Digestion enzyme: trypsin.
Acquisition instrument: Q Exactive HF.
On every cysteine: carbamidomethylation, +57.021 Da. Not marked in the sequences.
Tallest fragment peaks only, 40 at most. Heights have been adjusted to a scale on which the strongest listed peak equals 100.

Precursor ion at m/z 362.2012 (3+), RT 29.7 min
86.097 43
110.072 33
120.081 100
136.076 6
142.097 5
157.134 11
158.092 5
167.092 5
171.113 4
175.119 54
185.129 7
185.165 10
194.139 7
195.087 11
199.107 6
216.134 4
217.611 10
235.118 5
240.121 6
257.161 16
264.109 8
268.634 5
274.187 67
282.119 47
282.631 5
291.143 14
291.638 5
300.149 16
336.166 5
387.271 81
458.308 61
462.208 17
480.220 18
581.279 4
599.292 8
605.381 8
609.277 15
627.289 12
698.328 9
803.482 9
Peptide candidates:
1. SGHPTFALVR (99%)
Formula: C49H77N15O13
Calculated mass: 1083.5825 Da
Error: -0.7 ppm
Intensity explained: 88%
Bonds covered: 6 of 9
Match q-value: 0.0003
Residues whose order the peaks leave open: S1-H3, P4-T5
What each peak is: 175.119 -> y(1); 274.187 -> y(2); 387.271 -> y(3); 194.139 -> y(3)^2; 458.308 -> y(4); 605.381 -> y(5); 803.482 -> y(7); 282.119 -> b(3); 480.220 -> b(5); 627.289 -> b(6); 698.328 -> b(7); 158.092 -> y(1)-NH3; 257.161 -> y(2)-NH3; 264.109 -> b(3)-H2O; 462.208 -> b(5)-H2O; 609.277 -> b(6)-H2O; 599.292 -> a(6); 157.134 -> int. AL-CO; 167.092 -> int. GH-CO; 171.113 -> int. PT-CO; 185.129 -> int. AL; 195.087 -> int. GH; 199.107 -> int. PT; 235.118 -> int. HP; 336.166 -> int. HPT; 86.097 -> L/I immonium; 110.072 -> H immonium; 120.081 -> F immonium